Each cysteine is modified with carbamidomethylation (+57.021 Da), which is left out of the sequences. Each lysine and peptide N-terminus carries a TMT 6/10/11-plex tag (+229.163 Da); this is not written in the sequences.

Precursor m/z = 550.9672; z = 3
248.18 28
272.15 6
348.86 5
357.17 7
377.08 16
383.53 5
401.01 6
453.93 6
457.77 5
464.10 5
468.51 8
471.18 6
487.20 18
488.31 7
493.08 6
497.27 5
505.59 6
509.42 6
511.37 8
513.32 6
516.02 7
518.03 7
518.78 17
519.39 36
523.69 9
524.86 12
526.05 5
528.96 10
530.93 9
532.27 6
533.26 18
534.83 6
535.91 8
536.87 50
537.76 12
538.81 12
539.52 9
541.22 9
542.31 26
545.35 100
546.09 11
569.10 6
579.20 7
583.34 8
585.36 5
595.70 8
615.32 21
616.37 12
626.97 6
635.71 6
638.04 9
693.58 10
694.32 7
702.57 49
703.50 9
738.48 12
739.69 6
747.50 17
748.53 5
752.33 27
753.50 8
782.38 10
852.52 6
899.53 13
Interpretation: LQNQSVHQSQPR, probability 99%
Modifications: only the fixed ones
Formula: C66[13C]4H116N23[15N]O22
Monoisotopic mass: 1649.8801 Da
Precursor mass error: -0.2 ppm
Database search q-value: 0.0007
Measured neutral mass: 1649.880 Da
Residues the ladder does not order: L1-Q2, Q4-V6, S9-Q10, P11-R12
Ions assigned: 272.15 is y2, 487.20 is y4, 615.32 is y5, 752.33 is y6, 377.08 is y6^2, 471.18 is b2, 585.36 is b3, 899.53 is b6, 518.78 is b7^2, 524.86 is y9-H2O^2, 782.38 is b5-H2O, 545.35 is parent-H2O^3, 488.31 is y4 13C, 753.50 is y6 13C

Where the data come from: The sample under study is from Homo sapiens. Sample details: fraction: 18. Digested with trypsin. Note that the data were acquired on Orbitrap Fusion Lumos with CID fragmentation. Fragment tolerance: 0.5 m/z.